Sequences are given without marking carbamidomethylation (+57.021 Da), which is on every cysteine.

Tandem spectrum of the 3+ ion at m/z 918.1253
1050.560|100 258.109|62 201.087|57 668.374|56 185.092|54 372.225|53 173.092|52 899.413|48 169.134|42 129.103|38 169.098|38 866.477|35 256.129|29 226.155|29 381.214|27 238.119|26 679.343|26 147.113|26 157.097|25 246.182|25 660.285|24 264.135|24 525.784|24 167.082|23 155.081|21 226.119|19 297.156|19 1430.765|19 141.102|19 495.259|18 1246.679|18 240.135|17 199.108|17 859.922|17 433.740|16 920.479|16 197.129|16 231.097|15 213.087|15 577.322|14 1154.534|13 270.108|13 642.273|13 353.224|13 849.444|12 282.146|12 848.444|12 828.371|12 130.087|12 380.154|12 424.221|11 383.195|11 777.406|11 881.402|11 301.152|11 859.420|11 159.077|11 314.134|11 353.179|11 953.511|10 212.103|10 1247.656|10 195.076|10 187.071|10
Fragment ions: y(1) 147.113, y(3) 372.225, y(6) 668.374, y(8) 866.477, y(8)(2+) 433.740, y(9) 953.511, y(10) 1050.560, y(10)(2+) 525.784, y(12) 1246.679, y(14) 1430.765, b(2) 159.077, b(6) 660.285, b(8) 828.371, b(9) 899.413, b(12) 1154.534, y(1)-H2O 129.103, y(1)-NH3 130.087, y(8)-NH3 849.444, b(6)-H2O 642.273, b(9)-H2O 881.402, internal PAS-H2O 238.119, internal PAA 240.135, internal PAS 256.129, internal PSP-H2O 264.135, internal PSP 282.146, internal PAQ 297.156, internal PSPV 381.214, internal PSPT 383.195, internal PASPA 424.221, internal PTPAQ 495.259
Rank 1: TGDEKEPAAPASPAPSPVPSPTPAQPQK 0.90
Modifications: none
Matched intensity: 50%
Bonds covered: 13 of 27
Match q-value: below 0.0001
Observed mass: 2751.354 Da
Order not shown by the fragments: T1-G2, D3-E6, P7-A8, P10-S12, P13-A14, P15-S16, P17-V18, P21-T22, P23-Q25, P26-Q27

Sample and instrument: Organism: Felis catus. Experimental condition: material: brain tissue; health: healthy. The sample was digested using trypsin. Fragmentation was carried out by HCD, with Q Exactive HF as the instrument.